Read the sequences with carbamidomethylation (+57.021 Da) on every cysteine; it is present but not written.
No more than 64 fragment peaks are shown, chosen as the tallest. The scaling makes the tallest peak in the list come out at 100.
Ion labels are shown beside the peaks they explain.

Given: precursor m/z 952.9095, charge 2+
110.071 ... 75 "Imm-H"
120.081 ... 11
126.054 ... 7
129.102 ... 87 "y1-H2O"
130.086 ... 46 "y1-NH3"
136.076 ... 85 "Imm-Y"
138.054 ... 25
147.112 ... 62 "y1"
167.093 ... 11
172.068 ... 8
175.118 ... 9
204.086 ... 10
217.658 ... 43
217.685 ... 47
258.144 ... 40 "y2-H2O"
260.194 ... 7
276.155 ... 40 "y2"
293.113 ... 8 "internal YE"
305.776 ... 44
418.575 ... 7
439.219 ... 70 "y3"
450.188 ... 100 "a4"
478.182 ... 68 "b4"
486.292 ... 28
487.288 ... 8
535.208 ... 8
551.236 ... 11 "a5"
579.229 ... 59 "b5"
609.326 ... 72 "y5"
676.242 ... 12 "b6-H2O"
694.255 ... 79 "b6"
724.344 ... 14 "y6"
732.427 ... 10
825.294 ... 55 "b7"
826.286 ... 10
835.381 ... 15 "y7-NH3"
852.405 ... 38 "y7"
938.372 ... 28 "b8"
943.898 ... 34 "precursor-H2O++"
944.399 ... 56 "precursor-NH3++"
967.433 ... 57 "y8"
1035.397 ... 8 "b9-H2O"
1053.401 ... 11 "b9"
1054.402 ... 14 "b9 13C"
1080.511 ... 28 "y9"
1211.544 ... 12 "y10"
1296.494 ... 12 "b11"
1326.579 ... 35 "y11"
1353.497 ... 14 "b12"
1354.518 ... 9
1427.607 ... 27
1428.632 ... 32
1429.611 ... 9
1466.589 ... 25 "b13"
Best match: WN[-17.0265]GHTDMIDQDGLYEK (confidence 70%); or something unlisted (confidence 30%)

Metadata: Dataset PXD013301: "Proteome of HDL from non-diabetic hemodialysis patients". The specimen is from Homo sapiens. The protein sample was treated with trypsin for digestion. Recorded on Q Exactive.